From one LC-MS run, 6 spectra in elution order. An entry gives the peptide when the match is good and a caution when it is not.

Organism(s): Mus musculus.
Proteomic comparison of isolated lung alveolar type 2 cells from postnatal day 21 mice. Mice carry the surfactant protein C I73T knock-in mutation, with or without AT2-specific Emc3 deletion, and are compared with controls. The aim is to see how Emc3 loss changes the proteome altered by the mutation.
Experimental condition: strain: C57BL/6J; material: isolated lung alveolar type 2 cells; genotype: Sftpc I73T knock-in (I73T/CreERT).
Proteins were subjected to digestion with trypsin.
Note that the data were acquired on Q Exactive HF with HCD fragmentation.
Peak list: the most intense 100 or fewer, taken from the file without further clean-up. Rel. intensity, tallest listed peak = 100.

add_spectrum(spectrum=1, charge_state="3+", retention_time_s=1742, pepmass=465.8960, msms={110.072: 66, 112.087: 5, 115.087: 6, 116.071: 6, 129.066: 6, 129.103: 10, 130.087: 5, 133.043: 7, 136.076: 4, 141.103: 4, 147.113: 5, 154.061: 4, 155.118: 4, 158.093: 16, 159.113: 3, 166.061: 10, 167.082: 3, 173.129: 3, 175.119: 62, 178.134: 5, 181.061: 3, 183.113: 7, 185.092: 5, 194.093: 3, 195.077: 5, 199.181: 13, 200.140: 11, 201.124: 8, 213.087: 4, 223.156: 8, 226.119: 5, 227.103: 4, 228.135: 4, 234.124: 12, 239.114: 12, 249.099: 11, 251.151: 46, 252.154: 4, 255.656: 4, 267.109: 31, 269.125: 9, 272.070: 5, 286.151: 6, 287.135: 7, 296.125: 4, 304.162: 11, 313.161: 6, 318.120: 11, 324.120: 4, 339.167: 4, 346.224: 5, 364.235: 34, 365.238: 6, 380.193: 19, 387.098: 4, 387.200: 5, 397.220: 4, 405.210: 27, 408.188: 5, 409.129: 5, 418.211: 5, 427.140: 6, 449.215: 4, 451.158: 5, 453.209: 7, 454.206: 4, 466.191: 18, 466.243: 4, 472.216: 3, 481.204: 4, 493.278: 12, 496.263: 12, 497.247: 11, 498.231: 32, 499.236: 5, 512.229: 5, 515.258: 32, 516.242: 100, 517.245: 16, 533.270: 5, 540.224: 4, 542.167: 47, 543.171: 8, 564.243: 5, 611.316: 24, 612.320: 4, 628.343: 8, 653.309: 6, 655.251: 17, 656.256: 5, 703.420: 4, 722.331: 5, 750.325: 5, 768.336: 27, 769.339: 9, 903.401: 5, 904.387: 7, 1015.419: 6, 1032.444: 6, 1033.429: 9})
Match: unknown

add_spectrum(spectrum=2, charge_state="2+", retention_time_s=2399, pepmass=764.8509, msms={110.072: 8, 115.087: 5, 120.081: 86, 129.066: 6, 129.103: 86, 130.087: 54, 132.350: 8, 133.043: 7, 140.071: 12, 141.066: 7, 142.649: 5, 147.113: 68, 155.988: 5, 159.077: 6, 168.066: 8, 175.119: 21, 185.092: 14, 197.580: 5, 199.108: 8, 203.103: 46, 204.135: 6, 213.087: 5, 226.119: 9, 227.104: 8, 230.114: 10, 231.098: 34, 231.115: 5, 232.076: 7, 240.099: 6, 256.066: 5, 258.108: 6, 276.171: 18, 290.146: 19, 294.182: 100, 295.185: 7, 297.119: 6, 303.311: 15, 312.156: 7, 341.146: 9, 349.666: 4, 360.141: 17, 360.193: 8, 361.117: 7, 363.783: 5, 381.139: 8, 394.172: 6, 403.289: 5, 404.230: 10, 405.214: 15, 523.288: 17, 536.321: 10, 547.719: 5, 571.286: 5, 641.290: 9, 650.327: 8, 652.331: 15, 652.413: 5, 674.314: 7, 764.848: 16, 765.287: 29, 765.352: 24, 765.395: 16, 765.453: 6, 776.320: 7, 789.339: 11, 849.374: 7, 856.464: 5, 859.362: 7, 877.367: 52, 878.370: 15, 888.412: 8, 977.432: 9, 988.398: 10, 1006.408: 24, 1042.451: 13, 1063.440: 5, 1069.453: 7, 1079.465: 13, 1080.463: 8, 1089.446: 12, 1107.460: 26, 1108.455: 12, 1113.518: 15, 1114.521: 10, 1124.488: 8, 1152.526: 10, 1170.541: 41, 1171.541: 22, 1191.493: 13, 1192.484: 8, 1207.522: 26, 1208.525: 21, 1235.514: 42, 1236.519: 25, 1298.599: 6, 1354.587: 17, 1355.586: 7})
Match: TEQGPQVDETQFK with a sodium ion in place of a proton (+21.982 Da); the site is not settled
Conf.: probable, 90%
Close rivals: none found
Peak assignments:
immonium F 120.081
y1-H2O 129.103
y1-NH3 130.087
y1 147.113
a2 203.103
b2-H2O 213.087
int PQ 226.119
int TQ 230.114
b2 231.098
int EQ-H2O 240.099
int EQ 258.108
y2-H2O 276.171
y2 294.182
y2 isotope 295.185
b3-H2O 341.146
y3-H2O 404.230
y3-NH3 405.214
y4 523.288
b6 641.290
y5 652.331
p²⁺ 764.848
p²⁺ isotope 765.352
y6 789.339
a8 849.374
b8-H2O 859.362
b8 877.367
b8 isotope 878.370
y7 888.412
b9-H2O 988.398
b9 1006.408
a10 1079.465
a10 isotope 1080.463
b10-H2O 1089.446
b10 1107.460
b10 isotope 1108.455
y9 1113.518
y9 isotope 1114.521
y10-H2O 1152.526
y10 1170.541
y10 isotope 1171.541
a11 1207.522
a11 isotope 1208.525
b11 1235.514
b11 isotope 1236.519
y11 1298.599

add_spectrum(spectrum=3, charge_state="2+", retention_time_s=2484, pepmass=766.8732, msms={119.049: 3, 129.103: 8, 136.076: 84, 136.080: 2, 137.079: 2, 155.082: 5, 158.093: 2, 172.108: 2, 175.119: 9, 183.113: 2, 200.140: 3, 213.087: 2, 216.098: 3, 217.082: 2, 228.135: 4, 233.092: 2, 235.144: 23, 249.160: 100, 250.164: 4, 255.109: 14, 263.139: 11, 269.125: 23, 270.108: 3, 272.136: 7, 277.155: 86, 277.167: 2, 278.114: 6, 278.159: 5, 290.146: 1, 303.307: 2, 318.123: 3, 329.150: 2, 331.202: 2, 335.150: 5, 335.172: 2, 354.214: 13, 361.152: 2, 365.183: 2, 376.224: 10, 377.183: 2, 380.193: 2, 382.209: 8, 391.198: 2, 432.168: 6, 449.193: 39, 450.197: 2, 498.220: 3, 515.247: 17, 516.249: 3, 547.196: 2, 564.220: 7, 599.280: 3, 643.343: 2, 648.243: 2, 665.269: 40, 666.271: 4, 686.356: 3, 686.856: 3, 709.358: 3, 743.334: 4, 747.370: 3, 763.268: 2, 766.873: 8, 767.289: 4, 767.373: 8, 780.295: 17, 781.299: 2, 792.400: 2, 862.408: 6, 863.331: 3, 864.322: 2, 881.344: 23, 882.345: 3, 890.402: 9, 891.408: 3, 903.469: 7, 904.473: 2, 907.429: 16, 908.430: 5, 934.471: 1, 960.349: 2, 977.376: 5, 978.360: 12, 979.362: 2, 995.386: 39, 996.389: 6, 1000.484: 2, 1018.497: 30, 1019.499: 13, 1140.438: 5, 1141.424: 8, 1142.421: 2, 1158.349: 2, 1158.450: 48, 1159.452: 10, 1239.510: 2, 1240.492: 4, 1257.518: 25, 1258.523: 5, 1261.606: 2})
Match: DRPTEGSFKPGNID
Conf.: probable, 85%
Close rivals: something unlisted [unlikely, 15%]
Error: +3.4 ppm; Order not shown by the fragments: P3-E5, G6-S7, P10-D14
Peak assignments:
b2-NH3 255.109
b2 272.136
y5-NH3 498.220
y5 515.247
y5 isotope 516.249
b5 599.280
y6 643.343
y13²⁺ 709.358
b7 743.334
p²⁺ 766.873
p²⁺ isotope 767.373
a8 862.408
b8 890.402
b8 isotope 891.408
y9 934.471
b9-H2O 1000.484
b9 1018.497
b9 isotope 1019.499
y12 1261.606

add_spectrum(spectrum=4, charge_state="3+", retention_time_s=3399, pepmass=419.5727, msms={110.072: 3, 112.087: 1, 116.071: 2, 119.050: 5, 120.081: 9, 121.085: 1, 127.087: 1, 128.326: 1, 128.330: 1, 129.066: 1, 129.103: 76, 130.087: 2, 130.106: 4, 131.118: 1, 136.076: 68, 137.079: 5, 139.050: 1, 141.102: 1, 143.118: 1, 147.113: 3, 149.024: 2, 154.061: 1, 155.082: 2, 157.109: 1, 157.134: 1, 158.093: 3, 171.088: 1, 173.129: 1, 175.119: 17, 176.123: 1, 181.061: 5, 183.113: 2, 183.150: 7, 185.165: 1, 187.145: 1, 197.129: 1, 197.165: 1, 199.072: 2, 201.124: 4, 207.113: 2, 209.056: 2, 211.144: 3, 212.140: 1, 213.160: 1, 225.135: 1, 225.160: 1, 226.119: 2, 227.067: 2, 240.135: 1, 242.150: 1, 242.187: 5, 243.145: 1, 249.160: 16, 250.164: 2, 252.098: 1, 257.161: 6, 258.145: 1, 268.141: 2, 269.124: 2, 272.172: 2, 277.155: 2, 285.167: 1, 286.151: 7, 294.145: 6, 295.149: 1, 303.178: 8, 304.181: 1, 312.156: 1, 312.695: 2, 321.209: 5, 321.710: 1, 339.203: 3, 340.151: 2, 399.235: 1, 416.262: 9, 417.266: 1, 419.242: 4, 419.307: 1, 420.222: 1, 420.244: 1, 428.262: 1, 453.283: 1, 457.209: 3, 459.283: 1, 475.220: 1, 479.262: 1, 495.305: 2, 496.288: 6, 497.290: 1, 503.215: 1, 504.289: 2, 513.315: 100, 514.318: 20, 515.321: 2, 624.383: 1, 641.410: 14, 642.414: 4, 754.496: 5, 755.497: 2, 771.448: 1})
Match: ED[Dehydrated]LYLKPIQR
Conf.: possible, 55%
Close rivals: E[Dehydrated]DLYLKPIQR [unlikely, 35%]
Same sequence; the site is what is uncertain.
Peak assignments, taking the likeliest candidate:
immonium R-NH3 112.087
immonium Y 136.076
immonium Y isotope 137.079
y1-H2O 157.109
y1-NH3 158.093
y1 175.119
y1 isotope 176.123
int PI-CO 183.150
a2 199.072
b2-H2O 209.056
int PI 211.144
b2 227.067
int IQ 242.150
int LK 242.187
int LY-CO 249.160
int LY-CO isotope 250.164
y4²⁺ 257.161
int LY 277.155
y2-H2O 285.167
y2-NH3 286.151
y2 303.178
y2 isotope 304.181
a3 312.156
y5-NH3²⁺ 312.695
y5²⁺ 321.209
y5²⁺ isotope 321.710
int PIQ 339.203
b3 340.151
y3-NH3 399.235
y3 416.262
y3 isotope 417.266
y7²⁺ 459.283
a4 475.220
y4-H2O 495.305
y4-NH3 496.288
y4-NH3 isotope 497.290
b4 503.215
y4 513.315
y4 isotope 514.318
y4 2nd isotope 515.321
y5-NH3 624.383
y5 641.410
y5 isotope 642.414
y6 754.496
y6 isotope 755.497

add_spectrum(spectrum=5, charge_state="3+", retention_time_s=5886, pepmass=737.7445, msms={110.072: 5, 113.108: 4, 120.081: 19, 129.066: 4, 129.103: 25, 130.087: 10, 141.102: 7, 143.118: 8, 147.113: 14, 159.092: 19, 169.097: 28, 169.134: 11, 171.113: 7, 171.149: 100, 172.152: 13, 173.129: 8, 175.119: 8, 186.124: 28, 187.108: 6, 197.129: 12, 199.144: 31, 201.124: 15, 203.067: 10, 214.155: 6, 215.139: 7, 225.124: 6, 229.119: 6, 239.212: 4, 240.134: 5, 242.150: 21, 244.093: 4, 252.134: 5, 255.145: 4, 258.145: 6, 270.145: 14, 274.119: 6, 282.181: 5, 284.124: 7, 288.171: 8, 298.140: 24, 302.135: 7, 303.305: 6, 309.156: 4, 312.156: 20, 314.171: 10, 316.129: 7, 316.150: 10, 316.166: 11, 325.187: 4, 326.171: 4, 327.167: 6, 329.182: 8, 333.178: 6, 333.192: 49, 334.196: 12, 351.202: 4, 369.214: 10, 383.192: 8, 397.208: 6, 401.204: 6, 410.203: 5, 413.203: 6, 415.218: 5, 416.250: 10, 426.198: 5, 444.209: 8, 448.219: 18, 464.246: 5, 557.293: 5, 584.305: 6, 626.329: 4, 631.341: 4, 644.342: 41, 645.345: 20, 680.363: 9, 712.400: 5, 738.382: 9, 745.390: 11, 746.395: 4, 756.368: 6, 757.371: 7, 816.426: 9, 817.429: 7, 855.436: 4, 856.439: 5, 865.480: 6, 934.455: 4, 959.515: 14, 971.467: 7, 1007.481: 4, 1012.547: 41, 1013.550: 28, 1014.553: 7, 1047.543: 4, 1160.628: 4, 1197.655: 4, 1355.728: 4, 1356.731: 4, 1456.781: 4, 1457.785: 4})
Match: VVDSLQLTGTK[Carbamidomethyl]PVATPVDWK
Conf.: probable, 90%
Close rivals: none found
Error: +7.7 ppm; Order not shown by the fragments: L5-L7, G9-T10, P12-V13, P16-V17
Peak assignments:
y1-H2O 129.103
y1-NH3 130.087
y1 147.113
immonium W 159.092
a2 171.149
a2 isotope 172.152
b2 199.144
int ATP-H2O 252.134
int ATP 270.145
int VDS-H2O 284.124
int DSL-H2O 298.140
int VDS 302.135
int PVD 312.156
b3 314.171
int DSL 316.150
y2-NH3 316.166
int SLQ 329.182
y2 333.192
y2 isotope 334.196
int PVAT 369.214
b4-H2O 383.192
b4 401.204
int TPVD 413.203
int VDSL 415.218
int DSLQ 444.209
y3 448.219
y5-H2O 626.329
y5 644.342
y5 isotope 645.345
y6 745.390
y6 isotope 746.395
y7 816.426
y7 isotope 817.429
y9 1012.547
y9 isotope 1013.550
y9 2nd isotope 1014.553
y10 1197.655
y12 1355.728
y12 isotope 1356.731
y13 1456.781
y13 isotope 1457.785

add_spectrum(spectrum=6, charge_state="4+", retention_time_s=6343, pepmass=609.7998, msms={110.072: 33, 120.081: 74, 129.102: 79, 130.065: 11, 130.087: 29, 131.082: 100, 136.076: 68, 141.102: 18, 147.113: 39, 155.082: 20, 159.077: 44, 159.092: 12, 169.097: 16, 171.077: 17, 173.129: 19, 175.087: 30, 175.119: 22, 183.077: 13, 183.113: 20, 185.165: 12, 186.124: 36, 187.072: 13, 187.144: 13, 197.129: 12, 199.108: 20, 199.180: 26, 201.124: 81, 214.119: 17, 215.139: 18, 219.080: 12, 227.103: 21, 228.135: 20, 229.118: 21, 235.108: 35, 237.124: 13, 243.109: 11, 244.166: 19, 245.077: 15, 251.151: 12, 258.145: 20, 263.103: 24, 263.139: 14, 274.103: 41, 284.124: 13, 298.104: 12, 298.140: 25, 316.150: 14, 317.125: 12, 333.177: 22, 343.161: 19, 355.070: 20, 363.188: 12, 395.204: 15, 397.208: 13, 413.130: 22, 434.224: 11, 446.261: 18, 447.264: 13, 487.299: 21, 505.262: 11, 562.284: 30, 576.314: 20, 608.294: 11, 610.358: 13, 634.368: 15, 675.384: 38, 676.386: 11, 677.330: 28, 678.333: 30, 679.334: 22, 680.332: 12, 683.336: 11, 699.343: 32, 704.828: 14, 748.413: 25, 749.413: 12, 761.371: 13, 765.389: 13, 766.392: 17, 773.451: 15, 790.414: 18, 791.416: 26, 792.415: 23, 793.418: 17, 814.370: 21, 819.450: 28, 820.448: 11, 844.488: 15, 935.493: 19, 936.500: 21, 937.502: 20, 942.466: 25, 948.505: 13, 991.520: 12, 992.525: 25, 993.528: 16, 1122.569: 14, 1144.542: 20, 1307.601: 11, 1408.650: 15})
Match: SADLNVDSIITYW[Oxidation]KDHGAASEK
Conf.: probable, 90%
Close rivals: none found
Error: +3.9 ppm; Order not shown by the fragments: S1-A2, L4-I9, S20-E21
Peak assignments:
immonium H 110.072
y1-H2O 129.102
y1-NH3 130.087
a2 131.082
immonium Y 136.076
y1 147.113
b2 159.077
immonium W 159.092
y2-H2O 258.145
b3 274.103
int DSI-H2O 298.140
int DSI 316.150
int DLN 343.161
y3 363.188
y4 434.224
y5 505.262
y6 562.284
y7 699.343
y12²⁺ 704.828
y13²⁺ 761.371
y8 814.370
y9 942.466
y10 1144.542
y11 1307.601
y12 1408.650